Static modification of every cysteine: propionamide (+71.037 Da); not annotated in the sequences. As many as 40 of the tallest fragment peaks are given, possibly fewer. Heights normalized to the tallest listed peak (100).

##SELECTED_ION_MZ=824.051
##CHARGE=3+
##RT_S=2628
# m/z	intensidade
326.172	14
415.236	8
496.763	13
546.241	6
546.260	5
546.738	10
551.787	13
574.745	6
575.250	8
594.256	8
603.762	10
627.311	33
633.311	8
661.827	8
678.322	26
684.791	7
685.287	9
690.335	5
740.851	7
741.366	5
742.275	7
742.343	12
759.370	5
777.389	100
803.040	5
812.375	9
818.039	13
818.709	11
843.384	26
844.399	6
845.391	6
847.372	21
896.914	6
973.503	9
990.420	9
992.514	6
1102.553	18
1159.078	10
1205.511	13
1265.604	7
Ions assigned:
415.236: y4
627.311: y6 +PD
742.343: y7 +D
843.384: y8 +T
990.420: y9 +M(ox)
546.241: y10(2+) +T
574.745: y11(2+) +G
1205.511: y12 +G
684.791: y13(2+) +Y
847.372: y16(2+) +PVE
896.914: y17(2+) +V
678.322: b6
777.389: b7 +V
973.503: b9 +PV
1102.553: b10 +E
551.787: b10(2+)
1265.604: b11 +Y
633.311: b11(2+)
661.827: b12(2+) +G
690.335: b13(2+) +G
740.851: b14(2+) +T
594.256: y12-H2O(2+)
759.370: b7-H2O
818.039: precursor-H2O(3+)
326.172: PVE internal
546.260: PVEYG internal
575.250: y11(2+) M+1
685.287: y13(2+) M+1
Best hit: HISPDQVPVEYGGTM(ox)TDPDGNPK
P(correct): 0.99
Mods: oxidation on M15
Molecular formula: C105H160N28O39S
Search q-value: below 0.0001
Protein match: SEC14-like protein 2 (SEC14L2, O76054)
Location: 231-253
Species: Homo sapiens
Residues whose order the peaks leave open: H1-Q6, P8-V9, P18-D19, G20-K23

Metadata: The sample was prepared from Homo sapiens. Enzymatic digestion was performed using trypsin. Instrument of acquisition: timsTOF Pro.